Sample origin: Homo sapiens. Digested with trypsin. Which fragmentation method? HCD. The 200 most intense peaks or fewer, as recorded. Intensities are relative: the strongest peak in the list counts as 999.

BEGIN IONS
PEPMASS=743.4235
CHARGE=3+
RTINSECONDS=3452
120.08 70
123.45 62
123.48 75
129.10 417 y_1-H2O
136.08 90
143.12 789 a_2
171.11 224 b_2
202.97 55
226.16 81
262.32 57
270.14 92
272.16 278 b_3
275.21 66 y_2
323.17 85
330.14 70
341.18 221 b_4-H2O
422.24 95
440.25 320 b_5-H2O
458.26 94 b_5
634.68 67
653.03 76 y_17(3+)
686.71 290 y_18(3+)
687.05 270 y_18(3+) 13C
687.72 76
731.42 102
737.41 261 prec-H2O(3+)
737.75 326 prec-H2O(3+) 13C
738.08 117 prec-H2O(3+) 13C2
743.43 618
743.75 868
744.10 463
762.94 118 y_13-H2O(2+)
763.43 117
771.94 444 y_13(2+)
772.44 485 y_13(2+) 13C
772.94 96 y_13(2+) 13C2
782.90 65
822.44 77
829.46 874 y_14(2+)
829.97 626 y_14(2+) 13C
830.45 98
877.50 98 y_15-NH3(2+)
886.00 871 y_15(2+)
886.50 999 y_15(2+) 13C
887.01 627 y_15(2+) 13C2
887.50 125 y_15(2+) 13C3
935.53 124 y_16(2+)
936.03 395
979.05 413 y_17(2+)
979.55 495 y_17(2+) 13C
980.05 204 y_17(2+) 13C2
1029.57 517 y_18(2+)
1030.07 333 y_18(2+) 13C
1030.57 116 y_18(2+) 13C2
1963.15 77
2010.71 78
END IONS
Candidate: GLTSVIN(+0.98)QKLKDDEVAQLKK
Estimated probability: 60%
Other candidates: GLTSVINQ(+0.98)KLKDDEVAQLKK - 15%; GLTSVINQKLKDDEVAQ(+0.98)LKK - 15%
These differ only in where the modification sits.
Protein: L-lactate dehydrogenase B chain (LDHB, P07195)
Protein's organism: Homo sapiens
Measured neutral mass: 2227.249 Da